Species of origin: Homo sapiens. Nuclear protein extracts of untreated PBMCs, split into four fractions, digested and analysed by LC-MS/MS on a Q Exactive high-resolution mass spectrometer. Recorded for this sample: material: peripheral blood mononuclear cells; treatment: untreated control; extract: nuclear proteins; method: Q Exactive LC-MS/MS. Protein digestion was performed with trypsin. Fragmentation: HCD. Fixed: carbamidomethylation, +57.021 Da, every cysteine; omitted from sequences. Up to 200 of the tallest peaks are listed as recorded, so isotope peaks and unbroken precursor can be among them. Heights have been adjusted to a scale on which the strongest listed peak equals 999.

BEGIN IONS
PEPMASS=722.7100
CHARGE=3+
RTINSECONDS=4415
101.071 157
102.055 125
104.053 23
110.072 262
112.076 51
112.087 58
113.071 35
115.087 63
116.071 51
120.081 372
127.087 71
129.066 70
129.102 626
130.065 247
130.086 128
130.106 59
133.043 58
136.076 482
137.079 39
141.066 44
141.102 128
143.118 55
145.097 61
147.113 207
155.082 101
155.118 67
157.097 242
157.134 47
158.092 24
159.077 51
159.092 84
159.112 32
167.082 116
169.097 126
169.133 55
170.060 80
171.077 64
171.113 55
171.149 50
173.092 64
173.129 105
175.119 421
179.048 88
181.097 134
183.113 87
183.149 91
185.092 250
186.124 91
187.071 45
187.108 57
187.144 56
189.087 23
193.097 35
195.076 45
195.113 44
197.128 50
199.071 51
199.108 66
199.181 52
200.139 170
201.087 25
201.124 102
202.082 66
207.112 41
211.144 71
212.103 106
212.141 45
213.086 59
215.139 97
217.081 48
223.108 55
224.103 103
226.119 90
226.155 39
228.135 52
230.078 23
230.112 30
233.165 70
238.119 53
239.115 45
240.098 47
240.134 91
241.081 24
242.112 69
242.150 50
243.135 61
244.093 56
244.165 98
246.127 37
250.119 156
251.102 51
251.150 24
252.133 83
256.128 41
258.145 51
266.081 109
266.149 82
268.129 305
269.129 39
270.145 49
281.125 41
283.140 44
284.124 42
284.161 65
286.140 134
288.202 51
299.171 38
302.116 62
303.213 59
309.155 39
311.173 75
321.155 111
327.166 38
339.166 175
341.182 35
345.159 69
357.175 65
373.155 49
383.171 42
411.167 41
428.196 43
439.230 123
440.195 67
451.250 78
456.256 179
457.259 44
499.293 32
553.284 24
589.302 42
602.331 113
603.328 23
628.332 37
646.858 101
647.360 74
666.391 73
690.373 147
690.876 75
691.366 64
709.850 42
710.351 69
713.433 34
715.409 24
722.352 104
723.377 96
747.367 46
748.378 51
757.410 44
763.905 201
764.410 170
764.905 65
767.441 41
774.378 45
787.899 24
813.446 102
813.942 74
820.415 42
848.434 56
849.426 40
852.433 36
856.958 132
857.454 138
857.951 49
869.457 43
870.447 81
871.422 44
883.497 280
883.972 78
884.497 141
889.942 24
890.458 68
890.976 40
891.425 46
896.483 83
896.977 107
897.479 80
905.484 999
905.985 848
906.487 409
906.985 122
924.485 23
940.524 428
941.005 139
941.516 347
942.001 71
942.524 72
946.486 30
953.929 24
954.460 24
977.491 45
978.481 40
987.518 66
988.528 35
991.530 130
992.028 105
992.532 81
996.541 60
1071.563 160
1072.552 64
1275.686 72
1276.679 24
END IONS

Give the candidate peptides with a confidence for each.
SPTAPSVFSPTGNRTPIPPSR
Confidence: fairly high, 90%

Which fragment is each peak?
y17²⁺ (905.484), y17²⁺ isotope (905.985), y1 (175.119), y17²⁺ 2nd isotope (906.487), immonium F (120.081), b3-H2O (268.129), b2 (185.092), a2 (157.097), y14²⁺ (763.905), y4 (456.256), b4-H2O (339.166), y14²⁺ isotope (764.410), y13²⁺ (690.373), y18²⁺ (941.005), y16²⁺ isotope (857.454), b3 (286.140), y16²⁺ (856.958), y19²⁺ (991.530), y4-NH3 (439.230), y17²⁺ 3rd isotope (906.985), b2-H2O (167.082), y17-NH3²⁺ (896.977), y19²⁺ isotope (992.028), y15²⁺ (813.446), y12²⁺ (646.858), int. PTA-H2O (252.133), y17-H2O²⁺ (896.483), int. PSV-H2O (266.149), y19²⁺ 2nd isotope (992.532), y17-NH3²⁺ isotope (897.479), y13²⁺ isotope (690.876), y15²⁺ isotope (813.942), y12²⁺ isotope (647.360), y6 (666.391), y12-NH3 (1275.686), b20-H2O²⁺ (987.518), b4 (357.175), int. PSV (284.161), y14²⁺ 2nd isotope (764.905), immonium R-NH3 (112.087), int. APS-H2O (238.119), a3 (258.145), int. PTA (270.145), y16²⁺ 2nd isotope (857.951), y4 isotope (457.259), y7 (767.441), int. APS (256.128), b3-H2O isotope (269.129), y1-NH3 (158.092), y12-NH3 isotope (1276.679)

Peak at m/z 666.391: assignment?
The peak at m/z 666.391 is the ion y6, which here means the last 6 residues (PIPPSR), charge 1+.

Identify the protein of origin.
Negative elongation factor A (NELFA, Q9H3P2), residues 225 to 245.

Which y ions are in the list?
y1, y4, y6, y7, y12, y13, y14, y15, y16, y17, y18 and y19.

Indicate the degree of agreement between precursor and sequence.
Error in ppm: -6.8 (calculated m/z 722.7149).